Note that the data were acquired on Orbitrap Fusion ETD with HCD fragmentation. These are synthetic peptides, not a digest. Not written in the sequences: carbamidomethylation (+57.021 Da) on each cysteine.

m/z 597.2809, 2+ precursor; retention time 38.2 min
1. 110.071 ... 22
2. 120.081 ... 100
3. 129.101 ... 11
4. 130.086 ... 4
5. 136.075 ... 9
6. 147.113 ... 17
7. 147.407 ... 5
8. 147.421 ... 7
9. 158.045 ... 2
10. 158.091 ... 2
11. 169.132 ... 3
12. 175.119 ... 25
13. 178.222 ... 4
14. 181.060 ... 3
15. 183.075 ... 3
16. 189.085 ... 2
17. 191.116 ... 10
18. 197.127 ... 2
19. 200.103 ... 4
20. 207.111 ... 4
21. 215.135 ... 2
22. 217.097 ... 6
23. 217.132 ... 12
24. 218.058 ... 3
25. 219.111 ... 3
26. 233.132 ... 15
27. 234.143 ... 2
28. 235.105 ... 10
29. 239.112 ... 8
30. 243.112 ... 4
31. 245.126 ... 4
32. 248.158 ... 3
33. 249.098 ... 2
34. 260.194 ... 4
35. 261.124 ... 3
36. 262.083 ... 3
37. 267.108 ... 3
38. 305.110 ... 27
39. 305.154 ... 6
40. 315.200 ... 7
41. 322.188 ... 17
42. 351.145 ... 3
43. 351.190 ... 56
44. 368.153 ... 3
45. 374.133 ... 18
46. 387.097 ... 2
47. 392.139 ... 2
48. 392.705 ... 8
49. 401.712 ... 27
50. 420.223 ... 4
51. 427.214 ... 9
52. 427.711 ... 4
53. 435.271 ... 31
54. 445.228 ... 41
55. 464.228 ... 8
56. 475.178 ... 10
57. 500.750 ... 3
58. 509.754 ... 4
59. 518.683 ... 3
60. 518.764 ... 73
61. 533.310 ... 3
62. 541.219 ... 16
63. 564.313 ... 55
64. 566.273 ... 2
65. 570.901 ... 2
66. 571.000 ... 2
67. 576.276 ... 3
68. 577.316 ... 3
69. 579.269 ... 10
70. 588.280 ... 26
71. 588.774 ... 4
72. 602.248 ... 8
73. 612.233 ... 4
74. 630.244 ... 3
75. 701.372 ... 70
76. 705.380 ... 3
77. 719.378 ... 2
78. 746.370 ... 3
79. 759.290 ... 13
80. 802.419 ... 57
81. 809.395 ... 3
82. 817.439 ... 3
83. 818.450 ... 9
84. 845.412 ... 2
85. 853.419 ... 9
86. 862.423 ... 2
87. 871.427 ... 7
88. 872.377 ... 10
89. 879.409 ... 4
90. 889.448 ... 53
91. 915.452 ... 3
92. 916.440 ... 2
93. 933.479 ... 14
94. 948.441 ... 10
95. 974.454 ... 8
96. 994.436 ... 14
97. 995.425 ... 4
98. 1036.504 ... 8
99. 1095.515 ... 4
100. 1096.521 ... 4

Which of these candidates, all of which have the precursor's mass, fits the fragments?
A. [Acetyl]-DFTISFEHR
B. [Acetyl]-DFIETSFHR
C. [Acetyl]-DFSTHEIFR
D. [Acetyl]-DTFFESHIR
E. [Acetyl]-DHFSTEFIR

Pick C, [Acetyl]-DFSTHEIFR.

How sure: 85%
Peak labels:
y1: 175.12
y2: 322.19
y3: 435.27
y4: 564.31
y5: 701.37
y5++: 351.19
y6: 802.42
y6++: 401.71
y7: 889.45
y7++: 445.23
y8++: 518.76
b1: 158.05
b2: 305.11
b5: 630.24
b6: 759.29
b7: 872.38
y1-NH3: 158.09
y6-H2O++: 392.71
y8-H2O++: 509.75
b3-H2O: 374.13
b4-H2O: 475.18
b5-H2O: 612.23
a5: 602.25
p-H2O++: 588.28
p-NH3++: 588.77
internal ST: 189.09
internal FS-CO: 207.11
internal FS-H2O: 217.10
internal FS: 235.11
internal TH: 239.11
internal HE-H2O: 249.10
internal HE: 267.11
internal THE: 368.15
immonium H: 110.07
immonium F: 120.08